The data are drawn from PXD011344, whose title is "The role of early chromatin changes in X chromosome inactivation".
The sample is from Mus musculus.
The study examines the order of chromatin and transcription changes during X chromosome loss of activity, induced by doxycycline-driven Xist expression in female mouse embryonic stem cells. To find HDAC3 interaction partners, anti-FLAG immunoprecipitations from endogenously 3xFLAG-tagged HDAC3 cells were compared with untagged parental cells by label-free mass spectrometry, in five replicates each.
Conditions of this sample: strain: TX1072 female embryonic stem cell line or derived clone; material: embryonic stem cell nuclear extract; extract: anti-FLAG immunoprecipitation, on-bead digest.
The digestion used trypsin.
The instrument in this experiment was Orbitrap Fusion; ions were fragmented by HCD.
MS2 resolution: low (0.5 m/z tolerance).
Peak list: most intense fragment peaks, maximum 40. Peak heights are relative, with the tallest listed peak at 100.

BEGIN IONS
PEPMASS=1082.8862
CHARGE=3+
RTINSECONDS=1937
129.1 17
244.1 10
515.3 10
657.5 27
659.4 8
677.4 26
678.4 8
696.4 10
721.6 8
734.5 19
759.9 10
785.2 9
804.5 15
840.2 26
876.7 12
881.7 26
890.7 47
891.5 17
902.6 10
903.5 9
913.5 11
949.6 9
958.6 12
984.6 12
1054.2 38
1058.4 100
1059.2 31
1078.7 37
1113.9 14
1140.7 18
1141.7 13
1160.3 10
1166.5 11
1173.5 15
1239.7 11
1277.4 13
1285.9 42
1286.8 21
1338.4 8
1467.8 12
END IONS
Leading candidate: KFSNSIPQPHAGNSAAATPTEPDLKDQVTPK, high
Mods: none
Molecular formula: C141H224N40O48
Calculated monoisotopic mass: 3245.6317 Da
Matched intensity: 51%
Order not shown by the fragments: K1-I6, P7-Q8, P9-A16, P19-E21, P22-D23, L24-D26, Q27-T29, P30-K31
Peak labels: y2 = 244.1 | y10 = 1140.7 | y13 = 1467.8 | y13 2+ = 734.5 | y14 2+ = 785.2 | y23 2+ = 1173.5 | y25 2+ = 1285.9 | b6 = 677.4 | b8 = 902.6 | b16 2+ = 804.5 | b17 2+ = 840.2 | b18 2+ = 890.7 | b21 2+ = 1054.2 | b23 2+ = 1160.3 | b26 2+ = 1338.4 | y1-H2O = 129.1 | b6-H2O = 659.4 | b15-H2O 2+ = 759.9 | b18-H2O 2+ = 881.7 | b6 isotope = 678.4 | y10 isotope = 1141.7